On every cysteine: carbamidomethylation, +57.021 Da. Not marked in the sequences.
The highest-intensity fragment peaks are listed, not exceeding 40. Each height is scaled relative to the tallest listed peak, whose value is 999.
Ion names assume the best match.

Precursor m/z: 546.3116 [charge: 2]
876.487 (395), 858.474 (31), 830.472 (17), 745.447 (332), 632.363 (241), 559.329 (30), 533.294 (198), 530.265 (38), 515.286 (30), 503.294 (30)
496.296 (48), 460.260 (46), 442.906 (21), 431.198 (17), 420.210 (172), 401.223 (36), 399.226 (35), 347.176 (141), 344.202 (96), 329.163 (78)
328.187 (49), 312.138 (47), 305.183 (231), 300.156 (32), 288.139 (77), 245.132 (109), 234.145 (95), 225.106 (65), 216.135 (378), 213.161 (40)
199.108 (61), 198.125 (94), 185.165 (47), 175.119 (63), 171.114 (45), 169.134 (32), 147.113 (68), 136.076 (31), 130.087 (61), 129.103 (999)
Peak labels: 129.103 (y1-H2O), 130.087 (y1-NH3), 147.113 (y1), 185.165 (int. LV-CO), 198.125 (b2-H2O), 199.108 (b2-NH3), 213.161 (int. LV), 216.135 (b2), 234.145 (y2), 245.132 (int. ML), 300.156 (int. IDA), 305.183 (y3), 328.187 (int. VID), 329.163 (b3-H2O), 344.202 (int. MLV), 347.176 (b3), 399.226 (int. VIDA), 420.210 (y4), 460.260 (b4), 515.286 (y5-H2O), 533.294 (y5), 559.329 (b5), 632.363 (y6), 745.447 (y7), 858.474 (b8), 876.487 (y8)
Candidate: SKMLVIDASK
Confidence: near certain, 99%
Chemical formula: C47H86N12O15S | Calculated monoisotopic mass: 1090.6056 Da | Mass error: +2.8 ppm | Share of listed intensity explained: 88% | Taxon: Homo sapiens | Precursor neutral mass: 1090.609 Da | Order taken from the database: S1-K2

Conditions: The sample analysed here came from Homo sapiens. Spectra were acquired by HCD fragmentation.